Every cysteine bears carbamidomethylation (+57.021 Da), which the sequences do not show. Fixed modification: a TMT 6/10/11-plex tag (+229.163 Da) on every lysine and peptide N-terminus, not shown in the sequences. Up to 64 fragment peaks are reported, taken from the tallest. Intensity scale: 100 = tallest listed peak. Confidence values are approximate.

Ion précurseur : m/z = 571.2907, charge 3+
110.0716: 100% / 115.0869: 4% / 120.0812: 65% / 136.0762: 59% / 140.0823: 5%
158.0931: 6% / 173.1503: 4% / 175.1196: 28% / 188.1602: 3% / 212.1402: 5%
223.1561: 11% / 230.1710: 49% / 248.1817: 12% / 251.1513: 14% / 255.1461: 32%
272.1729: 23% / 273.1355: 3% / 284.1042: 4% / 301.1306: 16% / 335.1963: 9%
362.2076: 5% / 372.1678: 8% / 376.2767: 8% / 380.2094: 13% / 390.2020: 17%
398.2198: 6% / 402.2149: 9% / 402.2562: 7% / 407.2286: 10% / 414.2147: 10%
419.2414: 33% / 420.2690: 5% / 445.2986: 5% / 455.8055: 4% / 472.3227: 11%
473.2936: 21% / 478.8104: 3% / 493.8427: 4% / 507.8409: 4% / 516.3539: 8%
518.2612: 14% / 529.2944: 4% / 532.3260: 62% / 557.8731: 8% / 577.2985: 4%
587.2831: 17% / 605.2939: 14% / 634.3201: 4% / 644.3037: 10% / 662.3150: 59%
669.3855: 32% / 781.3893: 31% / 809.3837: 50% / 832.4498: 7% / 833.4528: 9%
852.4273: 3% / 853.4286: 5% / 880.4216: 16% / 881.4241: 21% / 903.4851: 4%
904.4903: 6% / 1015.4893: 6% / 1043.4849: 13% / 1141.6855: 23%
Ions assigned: y1 +R at 175.1196, y2 +P at 272.1729, y3 +F at 419.2414, y4 +L at 532.3260, y5 +H at 669.3855, y5++ at 335.1963, y6 +Y at 832.4498, y7 +A at 903.4851, b1 +C at 390.2020, b2 +Q at 518.2612, b3 +S at 605.2939, b4 +G at 662.3150, b5 +F at 809.3837, b6 +A at 880.4216, b7 +Y at 1043.4849, y1-NH3 at 158.0931, y2-NH3 at 255.1461, y3-NH3 at 402.2149, b3-H2O at 587.2831, b4-H2O at 644.3037, a1 at 362.2076, a3 at 577.2985, a4 at 634.3201, a5 at 781.3893, a6 at 852.4273, a7 at 1015.4893, internal HL-CO at 223.1561, internal HL at 251.1513, internal YH-CO at 273.1355, internal YH at 301.1306, internal AYH at 372.1678, internal HLF at 398.2198, internal YHL at 414.2147, Imm-H at 110.0716, Imm-F at 120.0812, Imm-Y at 136.0762, cleaved tag at 230.1710
First choice: CQSGFAYHLFPR (very strong)
Theoretical neutral mass: 1710.8503 Da | Intensity explained: 80% | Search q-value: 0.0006 | Organism: Homo sapiens | Residues whose order the peaks leave open: none

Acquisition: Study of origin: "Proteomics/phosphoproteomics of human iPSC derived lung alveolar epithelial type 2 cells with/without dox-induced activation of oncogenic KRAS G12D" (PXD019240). Biological source: Homo sapiens. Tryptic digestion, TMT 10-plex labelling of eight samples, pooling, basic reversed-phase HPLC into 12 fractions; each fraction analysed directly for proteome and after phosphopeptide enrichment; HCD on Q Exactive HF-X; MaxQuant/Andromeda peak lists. Sample conditions: strain: iPSC line with NKX2-1 GFP and SFTPC tdTomato reporters; material: iPSC-derived alveolar epithelial type 2 cells; genotype: doxycycline-inducible KRAS G12D in AAVS1; extract: whole proteome; tmt mix: doxycycline vs vehicle. Proteolysis was carried out with trypsin. Recorded on Q Exactive HF-X. Multiply charged fragments may be listed at their singly charged m/z, since the data were charge-deconvoluted.